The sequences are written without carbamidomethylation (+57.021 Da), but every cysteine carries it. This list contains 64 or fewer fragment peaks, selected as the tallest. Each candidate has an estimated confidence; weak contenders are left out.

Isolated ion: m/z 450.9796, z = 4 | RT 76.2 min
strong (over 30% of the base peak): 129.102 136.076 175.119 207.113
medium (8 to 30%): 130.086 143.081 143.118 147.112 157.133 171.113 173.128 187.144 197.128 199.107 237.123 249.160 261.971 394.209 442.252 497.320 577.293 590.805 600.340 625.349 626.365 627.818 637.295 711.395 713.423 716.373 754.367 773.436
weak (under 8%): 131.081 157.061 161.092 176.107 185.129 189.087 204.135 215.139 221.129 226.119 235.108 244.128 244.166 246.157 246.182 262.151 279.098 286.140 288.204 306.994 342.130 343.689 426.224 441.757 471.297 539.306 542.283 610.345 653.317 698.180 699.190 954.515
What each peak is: 175.119 (y1) | 426.224 (y3) | 539.306 (y4) | 610.345 (y5) | 711.395 (y6) | 954.515 (y8) | 542.283 (y9^2) | 590.805 (y10^2) | 394.209 (y10^3) | 577.293 (y15^3) | 235.108 (b2) | 207.113 (a2) | 286.140 (internal DGL) | 342.130 (internal PED) | 136.076 (Imm-Y)
Best candidate: AYDGLTPEDKTALHNR
Est. probability: 99%
Precursor error: +5.0 ppm; Intensity explained: 36%; Backbone bonds with an ion: 10 of 15; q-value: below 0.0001; Observed mass: 1799.889 Da

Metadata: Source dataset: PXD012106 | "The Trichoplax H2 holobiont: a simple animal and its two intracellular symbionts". Source species: Trichoplax sp. H2. Sample conditions: material: whole animals. The peptides result from digestion with trypsin. The instrument in this experiment was Q Exactive; ions were fragmented by HCD.